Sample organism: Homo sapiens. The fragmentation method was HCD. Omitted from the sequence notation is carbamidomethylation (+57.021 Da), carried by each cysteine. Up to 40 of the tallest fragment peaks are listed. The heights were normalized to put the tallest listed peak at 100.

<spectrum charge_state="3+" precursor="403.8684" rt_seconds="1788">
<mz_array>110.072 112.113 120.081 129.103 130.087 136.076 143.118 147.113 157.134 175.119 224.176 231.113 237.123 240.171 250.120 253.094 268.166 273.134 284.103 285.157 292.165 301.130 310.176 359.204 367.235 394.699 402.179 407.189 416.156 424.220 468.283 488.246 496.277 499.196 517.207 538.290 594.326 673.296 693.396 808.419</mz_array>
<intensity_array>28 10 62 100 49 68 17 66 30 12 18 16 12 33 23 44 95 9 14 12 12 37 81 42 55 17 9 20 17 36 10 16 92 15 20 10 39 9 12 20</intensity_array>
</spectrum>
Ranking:
- TYHDVGLNYK, probability 99%
Modifications: none
Elemental formula: C55H80N14O17
Theoretical neutral mass: 1208.5826 Da
Intensity explained: 49%
Protein match: Protein NDRG2 (NDRG2, Q9UN36)
Position in protein: 67-76
Neutral mass: 1208.583 Da
Matched peaks: 110.072 = imm(H); 129.103 = y1-H2O; 130.087 = y1-NH3; 136.076 = imm(Y); 147.113 = y1; 237.123 = a2; 285.157 = int. GLN; 292.165 = y2-H2O; 310.176 = y2; 402.179 = b3; 407.189 = y3-NH3; 416.156 = int. YHD; 424.220 = y3; 499.196 = b4-H2O; 517.207 = b4; 594.326 = y5; 673.296 = b6; 693.396 = y6; 808.419 = y7